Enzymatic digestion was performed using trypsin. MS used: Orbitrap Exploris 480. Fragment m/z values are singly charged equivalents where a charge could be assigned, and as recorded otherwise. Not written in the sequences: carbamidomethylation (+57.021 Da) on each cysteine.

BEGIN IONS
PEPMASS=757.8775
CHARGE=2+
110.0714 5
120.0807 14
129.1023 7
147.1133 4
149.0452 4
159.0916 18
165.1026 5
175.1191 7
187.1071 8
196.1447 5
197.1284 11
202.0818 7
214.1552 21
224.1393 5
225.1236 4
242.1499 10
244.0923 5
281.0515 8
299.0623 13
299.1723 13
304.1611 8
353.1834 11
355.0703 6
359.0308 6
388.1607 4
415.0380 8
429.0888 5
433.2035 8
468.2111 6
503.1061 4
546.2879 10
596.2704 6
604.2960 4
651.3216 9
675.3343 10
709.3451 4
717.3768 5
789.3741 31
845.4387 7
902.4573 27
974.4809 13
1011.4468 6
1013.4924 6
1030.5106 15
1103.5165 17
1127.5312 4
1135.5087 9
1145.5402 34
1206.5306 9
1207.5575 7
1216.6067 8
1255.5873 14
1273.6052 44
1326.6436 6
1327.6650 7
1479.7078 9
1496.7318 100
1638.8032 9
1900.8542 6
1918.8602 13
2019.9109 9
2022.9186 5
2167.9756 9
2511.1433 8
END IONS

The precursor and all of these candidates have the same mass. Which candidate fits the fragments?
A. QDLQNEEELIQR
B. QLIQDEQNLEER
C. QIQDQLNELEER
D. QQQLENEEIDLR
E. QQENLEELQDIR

Candidate C. Match counts for b and y ions: 3 for A, 6 for B, 11 for C, 1 for D and 2 for E.

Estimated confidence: very high, 99%
Peak assignments:
175.1191	y1
214.1552	a2
224.1393	b2-H2O
225.1236	b2-NH3
242.1499	b2
304.1611	y2
353.1834	b3-NH3
433.2035	y3
468.2111	b4-NH3
546.2879	y4
596.2704	b5-NH3
675.3343	y5
709.3451	b6-NH3
789.3741	y6
902.4573	y7
1013.4924	y8-NH3
1030.5106	y8
1127.5312	y9-H2O
1145.5402	y9
1255.5873	y10-H2O
1273.6052	y10